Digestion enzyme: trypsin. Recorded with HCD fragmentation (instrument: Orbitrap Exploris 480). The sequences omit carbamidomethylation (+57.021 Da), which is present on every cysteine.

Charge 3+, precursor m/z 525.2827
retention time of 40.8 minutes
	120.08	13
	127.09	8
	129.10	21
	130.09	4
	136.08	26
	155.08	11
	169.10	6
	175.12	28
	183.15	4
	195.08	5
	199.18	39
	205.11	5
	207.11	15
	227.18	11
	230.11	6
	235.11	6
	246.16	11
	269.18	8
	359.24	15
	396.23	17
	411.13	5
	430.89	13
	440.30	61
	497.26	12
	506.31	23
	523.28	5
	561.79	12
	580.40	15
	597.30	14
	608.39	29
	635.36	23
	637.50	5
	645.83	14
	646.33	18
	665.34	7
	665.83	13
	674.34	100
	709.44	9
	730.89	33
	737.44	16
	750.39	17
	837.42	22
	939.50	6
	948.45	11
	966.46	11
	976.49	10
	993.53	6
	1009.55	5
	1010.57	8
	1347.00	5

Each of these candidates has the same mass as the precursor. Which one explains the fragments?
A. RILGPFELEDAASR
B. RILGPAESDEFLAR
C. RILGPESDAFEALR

RILGPAESDEFLAR, listed as B. Matched b and y ions per candidate: 3 for A, 13 for B and 6 for C.

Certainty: 0.99
Peaks accounted for: 440.30 (b4), 608.39 (b6), 175.12 (y1), 635.36 (y5), 506.31 (y4), 837.42 (y7), 750.39 (y6), 737.44 (b7), 359.24 (y3), 580.40 (a6), 120.08 (imm(F)), 966.46 (y8), 246.16 (y2), 948.45 (y8-H2O), 709.44 (a7), 269.18 (b5(2+)), 127.09 (b2-NH3(2+)), 939.50 (b9)